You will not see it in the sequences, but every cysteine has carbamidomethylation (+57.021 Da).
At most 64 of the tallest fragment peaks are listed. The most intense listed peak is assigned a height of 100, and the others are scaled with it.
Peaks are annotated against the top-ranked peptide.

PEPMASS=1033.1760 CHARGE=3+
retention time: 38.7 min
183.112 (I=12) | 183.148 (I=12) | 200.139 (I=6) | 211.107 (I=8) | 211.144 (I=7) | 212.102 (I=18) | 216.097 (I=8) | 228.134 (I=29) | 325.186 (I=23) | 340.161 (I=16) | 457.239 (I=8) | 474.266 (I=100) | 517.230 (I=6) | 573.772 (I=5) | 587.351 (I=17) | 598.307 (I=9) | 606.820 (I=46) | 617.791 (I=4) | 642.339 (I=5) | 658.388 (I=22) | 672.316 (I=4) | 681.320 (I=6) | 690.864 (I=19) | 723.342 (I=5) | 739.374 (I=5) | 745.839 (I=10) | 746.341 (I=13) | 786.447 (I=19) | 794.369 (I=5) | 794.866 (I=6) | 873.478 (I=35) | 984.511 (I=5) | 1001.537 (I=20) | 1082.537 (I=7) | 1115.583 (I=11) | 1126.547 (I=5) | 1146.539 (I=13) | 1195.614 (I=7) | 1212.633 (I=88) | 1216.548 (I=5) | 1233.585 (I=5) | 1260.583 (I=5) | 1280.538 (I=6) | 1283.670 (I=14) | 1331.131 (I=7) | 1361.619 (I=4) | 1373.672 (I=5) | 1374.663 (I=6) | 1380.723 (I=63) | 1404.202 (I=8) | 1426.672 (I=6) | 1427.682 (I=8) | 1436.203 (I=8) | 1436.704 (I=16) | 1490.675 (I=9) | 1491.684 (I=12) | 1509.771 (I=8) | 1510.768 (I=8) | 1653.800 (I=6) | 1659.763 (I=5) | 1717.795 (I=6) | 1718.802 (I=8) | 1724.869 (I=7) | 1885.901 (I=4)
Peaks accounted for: {"474.266": "y_4", "587.351": "y_5 +L", "658.388": "y_6 +A", "786.447": "y_7 +Q", "873.478": "y_8 +S", "1001.537": "y_9 +Q", "1115.583": "y_10 +N", "1212.633": "y_11 +P", "606.820": "y_11++", "1283.670": "y_12 +A", "642.339": "y_12++", "1380.723": "y_13 +P", "690.864": "y_13++", "1509.771": "y_14 +E", "1724.869": "y_16 +SQ", "228.134": "b_2 +LN", "325.186": "b_3 +P", "1146.539": "b_9", "573.772": "b_9++", "1260.583": "b_10 +N", "1373.672": "b_11 +I", "1717.795": "b_14 +SQE", "1885.901": "b_16 +PA", "457.239": "y_4-NH3", "984.511": "y_9-NH3", "1195.614": "y_11-NH3", "598.307": "y_11-NH3++", "211.107": "b_2-NH3", "1082.537": "b_9-CH4SO", "1653.800": "b_14-CH4SO", "200.139": "a_2", "183.148": "int(PL-CO)", "211.144": "int(PL)", "212.102": "int(NP)", "216.097": "int(SQ)", "340.161": "int(PNQ)", "1510.768": "y_14 M+1", "1718.802": "b_14 M+1"}
Best candidate: LNPLNYM[Oxidation]FHNISQEPAPNQSQALPTTR (secure)
PTMs: oxidation on M7 | Chemical formula: C135H209N39O43S | Calculated mass: 3096.5087 Da | Precursor error: -0.8 ppm | Intensity explained: 79% | Bond coverage: 16 of 26

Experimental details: Sample source (organism): Thermochaetoides thermophila. The sample: material: purified mitochondrial complex I. Proteolysis: trypsin. Spectra were acquired by HCD fragmentation; the instrument was Orbitrap Fusion Lumos.